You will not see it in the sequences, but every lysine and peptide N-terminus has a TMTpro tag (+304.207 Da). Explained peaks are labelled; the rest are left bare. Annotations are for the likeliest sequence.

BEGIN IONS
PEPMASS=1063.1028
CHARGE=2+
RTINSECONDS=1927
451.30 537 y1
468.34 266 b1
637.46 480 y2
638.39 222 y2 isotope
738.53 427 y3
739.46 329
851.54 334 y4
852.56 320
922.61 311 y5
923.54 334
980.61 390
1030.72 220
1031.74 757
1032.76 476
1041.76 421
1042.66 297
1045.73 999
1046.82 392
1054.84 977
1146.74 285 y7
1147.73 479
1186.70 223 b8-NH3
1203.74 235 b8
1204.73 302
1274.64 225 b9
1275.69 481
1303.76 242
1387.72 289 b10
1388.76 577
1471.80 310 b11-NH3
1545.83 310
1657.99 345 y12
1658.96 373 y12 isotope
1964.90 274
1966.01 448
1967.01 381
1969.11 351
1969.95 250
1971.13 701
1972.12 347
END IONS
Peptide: YINQGVSHALTWK
Probability: 0.99
Calculated mass: 2124.1977 Da; Precursor error: -3.1 ppm; Share of listed intensity explained: 31%; Protein: Importin-7 (IPO7, O95373); Position in protein: 328-340; Precursor neutral mass: 2124.191 Da

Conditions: The sample originates from Homo sapiens. HEK293T cells were subjected to Torin1 treatment or withdrawal of single amino acids, and newly synthesized proteins were labelled with azidohomoalanine, enriched on streptavidin and quantified by TMTpro 16plex. The sample: strain: HEK293T; material: cultured cells; extract: AHA-labelled newly synthesized proteins, streptavidin enrichment. enzyme=trypsin. Peptides were fragmented with CID and the spectra were recorded on Orbitrap Fusion Lumos. Fragment masses are of low resolution, good to about 0.5 m/z.